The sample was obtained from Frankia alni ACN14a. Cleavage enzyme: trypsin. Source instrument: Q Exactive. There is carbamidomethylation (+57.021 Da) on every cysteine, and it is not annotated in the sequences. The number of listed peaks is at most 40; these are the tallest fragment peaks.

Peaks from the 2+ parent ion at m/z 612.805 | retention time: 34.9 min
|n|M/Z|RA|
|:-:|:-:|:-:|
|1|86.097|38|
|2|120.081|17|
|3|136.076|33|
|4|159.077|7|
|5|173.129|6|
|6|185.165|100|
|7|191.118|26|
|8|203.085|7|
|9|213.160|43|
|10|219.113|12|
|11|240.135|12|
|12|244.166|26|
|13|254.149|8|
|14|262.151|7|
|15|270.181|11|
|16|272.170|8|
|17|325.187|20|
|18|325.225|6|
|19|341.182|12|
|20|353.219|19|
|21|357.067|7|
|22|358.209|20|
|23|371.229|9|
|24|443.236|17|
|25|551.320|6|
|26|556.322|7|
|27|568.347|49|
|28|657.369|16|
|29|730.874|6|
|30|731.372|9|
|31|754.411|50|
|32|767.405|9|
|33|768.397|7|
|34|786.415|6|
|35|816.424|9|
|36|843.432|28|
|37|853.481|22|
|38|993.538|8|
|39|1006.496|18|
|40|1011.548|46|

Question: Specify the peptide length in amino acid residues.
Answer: Length: 11 residues.

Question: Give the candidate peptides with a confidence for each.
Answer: AFYGETIGNPR [99%]

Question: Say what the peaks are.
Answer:
| m/z | ion |
|---|---|
| 272.170 | y2+ |
| 443.236 | y4+ |
| 556.322 | y5+ |
| 657.369 | y6+ |
| 786.415 | y7+ |
| 843.432 | y8+ |
| 1006.496 | y9+ |
| 219.113 | b2+ |
| 768.397 | y7-H2O+ |
| 191.118 | a2+ |
| 86.097 | imm L/I |
| 120.081 | imm F |
| 136.076 | imm Y |
Further peaks fit a co-eluting peptide: VLGTVGEPINPK, charge 2, m/z 612.35; its peaks: b2+ 213.160, y2+ 244.166, b3+ 270.181, y3+ 358.209, b4+ 371.229, y5+ 568.347, y7+ 754.411, y8+ 853.481, y10+ 1011.548